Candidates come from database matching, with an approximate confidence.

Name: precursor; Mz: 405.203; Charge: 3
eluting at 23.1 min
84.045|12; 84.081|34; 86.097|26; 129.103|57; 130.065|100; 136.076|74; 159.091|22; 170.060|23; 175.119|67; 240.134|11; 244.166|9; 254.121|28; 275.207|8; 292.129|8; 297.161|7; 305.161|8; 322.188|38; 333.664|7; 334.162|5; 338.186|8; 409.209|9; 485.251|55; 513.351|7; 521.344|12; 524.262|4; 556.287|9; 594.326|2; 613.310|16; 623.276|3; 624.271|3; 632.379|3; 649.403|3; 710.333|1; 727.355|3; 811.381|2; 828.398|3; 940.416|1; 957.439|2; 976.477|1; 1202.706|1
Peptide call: QKETNGAYFR
Confidence: confident, 99%
Alternative assignments: none
PTMs: none
Calculated monoisotopic mass: 1212.5887 Da
Bonds covered: 8 of 9
Measured neutral mass: 1212.587 Da
Peaks accounted for:
136.076	Imm-Y
175.119	y1
485.251	y3
322.188	y2
84.081	Imm-K-NH3
613.310	y5
84.045	Imm-E-H2O
240.134	b2-NH3
556.287	y4
305.161	y2-NH3
292.129	GAY internal
828.398	y7
727.355	y6
957.439	y8
811.381	y7-NH3
710.333	y6-NH3
940.416	y8-NH3

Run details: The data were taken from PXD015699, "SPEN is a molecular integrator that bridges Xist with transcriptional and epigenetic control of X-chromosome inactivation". The sample derives from Mus musculus. Recorded for this sample: material: nuclear extract; extract: GFP-trap immunoprecipitate. Digest: trypsin. Acquisition: HCD on Q Exactive HF-X.